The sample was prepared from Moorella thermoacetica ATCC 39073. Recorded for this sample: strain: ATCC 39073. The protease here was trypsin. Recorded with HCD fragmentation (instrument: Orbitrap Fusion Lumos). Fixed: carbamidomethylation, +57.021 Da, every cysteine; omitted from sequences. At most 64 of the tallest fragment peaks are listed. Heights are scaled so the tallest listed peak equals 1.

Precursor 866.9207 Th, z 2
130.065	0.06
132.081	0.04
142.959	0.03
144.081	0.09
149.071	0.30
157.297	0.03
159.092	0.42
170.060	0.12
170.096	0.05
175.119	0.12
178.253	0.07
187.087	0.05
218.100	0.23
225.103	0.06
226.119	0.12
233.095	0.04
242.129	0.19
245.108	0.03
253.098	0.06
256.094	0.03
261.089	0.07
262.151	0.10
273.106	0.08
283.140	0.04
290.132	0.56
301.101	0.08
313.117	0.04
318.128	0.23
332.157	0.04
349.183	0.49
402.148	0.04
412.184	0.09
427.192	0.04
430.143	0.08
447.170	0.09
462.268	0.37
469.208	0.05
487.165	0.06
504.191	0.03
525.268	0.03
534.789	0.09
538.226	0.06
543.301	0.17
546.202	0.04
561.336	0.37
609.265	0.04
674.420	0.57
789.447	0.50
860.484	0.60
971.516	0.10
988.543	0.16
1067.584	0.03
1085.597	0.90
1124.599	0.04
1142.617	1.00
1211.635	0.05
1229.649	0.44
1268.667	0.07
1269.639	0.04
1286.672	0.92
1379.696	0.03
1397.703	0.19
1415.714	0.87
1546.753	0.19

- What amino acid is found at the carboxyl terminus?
  R = arginine.

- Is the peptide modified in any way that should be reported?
  None.

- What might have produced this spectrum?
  {"WMEGSGPQADIVISSR": "99%"}

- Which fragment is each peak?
  1142.617 -> y11, 1286.672 -> y13, 1085.597 -> y10, 1415.714 -> y14, 860.484 -> y8, 674.420 -> y6, 290.132 -> a2, 789.447 -> y7, 349.183 -> y3, 1229.649 -> y12, 159.092 -> immonium W, 462.268 -> y4, 561.336 -> y5, 318.128 -> b2, 1546.753 -> y15, 1397.703 -> y14-H2O, 543.301 -> y10^2, 988.543 -> y9, 226.119 -> int. PQ, 175.119 -> y1, 971.516 -> y9-NH3, 262.151 -> y2, 534.789 -> y10-NH3^2, 412.184 -> int. PQAD, 447.170 -> b3, 1268.667 -> y13-H2O, 261.089 -> int. ME, 1211.635 -> y12-H2O, 1269.639 -> y13-NH3, 283.140 -> int. GPQ, 233.095 -> int. ME-CO, 332.157 -> y3-NH3, 1124.599 -> y11-H2O, 504.191 -> b4, 1067.584 -> y10-H2O, 525.268 -> int. PQADI

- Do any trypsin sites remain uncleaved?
  Missed sites: 0.

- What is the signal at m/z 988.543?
  The peak at m/z 988.543 belongs to y9, i.e. the last 9 residues (QADIVISSR), charge 1+.